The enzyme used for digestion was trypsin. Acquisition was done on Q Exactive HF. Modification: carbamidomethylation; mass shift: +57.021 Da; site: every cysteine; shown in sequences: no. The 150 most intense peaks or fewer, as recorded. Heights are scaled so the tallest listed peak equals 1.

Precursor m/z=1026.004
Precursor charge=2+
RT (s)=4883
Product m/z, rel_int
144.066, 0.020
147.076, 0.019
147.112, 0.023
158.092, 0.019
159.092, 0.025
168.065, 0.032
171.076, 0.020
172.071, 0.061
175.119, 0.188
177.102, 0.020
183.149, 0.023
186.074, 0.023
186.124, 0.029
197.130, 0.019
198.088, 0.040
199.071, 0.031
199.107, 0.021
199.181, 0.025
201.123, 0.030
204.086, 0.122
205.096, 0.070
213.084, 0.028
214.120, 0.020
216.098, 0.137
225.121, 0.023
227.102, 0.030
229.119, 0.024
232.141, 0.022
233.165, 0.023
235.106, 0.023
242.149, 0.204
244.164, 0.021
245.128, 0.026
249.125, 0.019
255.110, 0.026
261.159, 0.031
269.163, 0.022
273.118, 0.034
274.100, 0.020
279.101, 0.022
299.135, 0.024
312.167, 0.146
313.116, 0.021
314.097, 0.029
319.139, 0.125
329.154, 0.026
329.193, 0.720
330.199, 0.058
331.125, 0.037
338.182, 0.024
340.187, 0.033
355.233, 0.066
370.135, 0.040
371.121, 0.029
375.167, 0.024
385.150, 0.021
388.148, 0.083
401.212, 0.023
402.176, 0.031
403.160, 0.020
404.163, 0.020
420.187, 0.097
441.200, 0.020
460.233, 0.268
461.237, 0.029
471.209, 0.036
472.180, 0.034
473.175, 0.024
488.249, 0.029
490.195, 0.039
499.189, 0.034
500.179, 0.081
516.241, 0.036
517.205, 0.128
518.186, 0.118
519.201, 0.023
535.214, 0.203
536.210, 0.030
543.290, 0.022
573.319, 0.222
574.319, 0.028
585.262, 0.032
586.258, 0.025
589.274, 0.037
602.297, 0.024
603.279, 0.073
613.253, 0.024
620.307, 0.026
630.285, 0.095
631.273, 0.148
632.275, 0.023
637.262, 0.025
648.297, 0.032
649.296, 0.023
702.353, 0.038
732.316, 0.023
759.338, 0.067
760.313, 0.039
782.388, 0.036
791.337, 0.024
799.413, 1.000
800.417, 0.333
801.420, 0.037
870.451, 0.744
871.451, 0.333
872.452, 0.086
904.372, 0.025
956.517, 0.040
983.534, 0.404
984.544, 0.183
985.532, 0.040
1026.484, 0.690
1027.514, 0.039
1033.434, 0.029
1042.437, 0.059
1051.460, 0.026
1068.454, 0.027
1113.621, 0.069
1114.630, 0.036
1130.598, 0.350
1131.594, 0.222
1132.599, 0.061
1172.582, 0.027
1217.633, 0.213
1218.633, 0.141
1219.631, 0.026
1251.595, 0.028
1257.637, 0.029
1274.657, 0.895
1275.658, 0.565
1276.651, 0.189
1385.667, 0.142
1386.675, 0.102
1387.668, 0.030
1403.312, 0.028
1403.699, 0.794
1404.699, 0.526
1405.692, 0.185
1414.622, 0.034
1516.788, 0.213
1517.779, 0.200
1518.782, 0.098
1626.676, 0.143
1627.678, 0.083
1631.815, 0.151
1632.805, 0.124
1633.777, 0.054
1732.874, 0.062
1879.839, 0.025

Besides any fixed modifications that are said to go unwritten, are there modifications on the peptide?
The answer is no.

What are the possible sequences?
1. FGNTDIEGSFIAPELMPGR (0.99)

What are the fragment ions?
- 175.12: y1
- 232.14: y2
- 329.19: y3
- 460.23: y4
- 573.32: y5
- 702.35: y6
- 799.41: y7
- 870.45: y8
- 983.53: y9
- 1130.60: y10
- 1217.63: y11
- 1274.66: y12
- 1403.70: y13
- 1516.79: y14
- 1631.82: y15
- 1732.87: y16
- 205.10: b2
- 319.14: b3
- 420.19: b4
- 535.21: b5
- 648.30: b6
- 1068.45: b10
- 158.09: y1-NH3
- 312.17: y3-NH3
- 782.39: y7-NH3
- 1257.64: y12-NH3
- 402.18: b4-H2O
- 403.16: b4-NH3
- 517.21: b5-H2O
- 518.19: b5-NH3
- 630.29: b6-H2O
- 631.27: b6-NH3
- 759.34: b7-H2O
- 760.31: b7-NH3
- 904.37: b9-NH3
- 177.10: a2
- 620.31: a6
- 172.07: int GN
- 198.09: int NT-H2O
- 199.11: int PE-CO
- 201.12: int DI-CO
- 216.10: int NT
- 227.10: int PE
- 229.12: int DI
- 233.17: int FI-CO
- 235.11: int SF
- 255.11: int GNT-H2O
- 261.16: int FI
- 273.12: int GNT
- 313.12: int NTD-H2O
- 331.13: int NTD
- 340.19: int PEL
- 388.15: int GNTD
- 330.20: y3 M+1
- 461.24: y4 M+1
- 574.32: y5 M+1
- 632.28: b6-NH3 M+1
- 649.30: b6 M+1
- 800.42: y7 M+1
- 801.42: y7 M+2
- 871.45: y8 M+1
- 872.45: y8 M+2
- 984.54: y9 M+1
- 1131.59: y10 M+1
- 1132.60: y10 M+2
- 1218.63: y11 M+1
- 1219.63: y11 M+2
- 1275.66: y12 M+1
- 1276.65: y12 M+2
- 1404.70: y13 M+1
- 1405.69: y13 M+2
- 1517.78: y14 M+1
- 1518.78: y14 M+2
- 1632.81: y15 M+1

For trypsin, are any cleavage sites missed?
No.

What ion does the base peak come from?
You are looking at y7 at m/z 799.413, which corresponds to the last 7 residues (PELMPGR), charge 1+.